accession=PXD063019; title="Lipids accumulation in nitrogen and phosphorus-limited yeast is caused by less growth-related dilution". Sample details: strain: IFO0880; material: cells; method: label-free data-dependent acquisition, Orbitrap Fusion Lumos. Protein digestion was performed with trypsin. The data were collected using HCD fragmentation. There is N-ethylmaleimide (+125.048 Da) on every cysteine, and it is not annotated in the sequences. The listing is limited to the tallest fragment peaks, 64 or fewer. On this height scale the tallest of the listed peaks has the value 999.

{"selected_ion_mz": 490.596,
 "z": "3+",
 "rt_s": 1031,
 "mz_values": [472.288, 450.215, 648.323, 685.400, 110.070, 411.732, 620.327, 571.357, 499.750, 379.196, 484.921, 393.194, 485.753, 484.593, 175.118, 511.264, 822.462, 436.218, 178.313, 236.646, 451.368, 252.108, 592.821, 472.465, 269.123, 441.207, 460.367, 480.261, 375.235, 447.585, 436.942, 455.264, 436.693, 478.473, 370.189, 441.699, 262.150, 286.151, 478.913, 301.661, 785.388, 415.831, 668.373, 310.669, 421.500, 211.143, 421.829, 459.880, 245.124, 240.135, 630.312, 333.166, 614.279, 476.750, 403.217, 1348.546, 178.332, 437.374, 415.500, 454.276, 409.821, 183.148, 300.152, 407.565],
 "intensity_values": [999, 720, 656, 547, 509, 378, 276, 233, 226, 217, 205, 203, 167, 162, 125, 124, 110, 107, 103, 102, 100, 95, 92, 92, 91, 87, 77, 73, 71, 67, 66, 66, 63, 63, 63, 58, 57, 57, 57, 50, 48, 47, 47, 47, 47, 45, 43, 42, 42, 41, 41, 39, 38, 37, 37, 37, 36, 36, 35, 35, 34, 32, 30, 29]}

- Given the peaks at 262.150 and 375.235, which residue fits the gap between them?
  Measured gap 113.085 versus residue mass 113.084: a match to leucine or isoleucine (L/I).

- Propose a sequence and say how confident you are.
  - ERPQHHNVPLSR (99%)

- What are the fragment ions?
  m/z 175.118: y1
m/z 262.150: y2
m/z 375.235: y3
m/z 472.288: y4
m/z 236.646: y4(2+)
m/z 571.357: y5
m/z 685.400: y6
m/z 822.462: y7
m/z 411.732: y7(2+)
m/z 480.261: y8(2+)
m/z 592.821: y10(2+)
m/z 447.585: y11(3+)
m/z 286.151: b2
m/z 511.264: b4
m/z 648.323: b5
m/z 785.388: b6
m/z 393.194: b6(2+)
m/z 450.215: b7(2+)
m/z 499.750: b8(2+)
m/z 245.124: y2-NH3
m/z 454.276: y4-H2O
m/z 455.264: y4-NH3
m/z 668.373: y6-NH3
m/z 403.217: y7-NH3(2+)
m/z 269.123: b2-NH3
m/z 630.312: b5-H2O
m/z 441.207: b7-H2O(2+)
m/z 441.699: b7-NH3(2+)
m/z 620.327: a5
m/z 484.593: p-H2O(3+)
m/z 484.921: p-NH3(3+)
m/z 183.148: internal PL-CO
m/z 211.143: internal PL
m/z 252.108: internal HN
m/z 614.279: internal PQHHN
m/z 110.070: imm H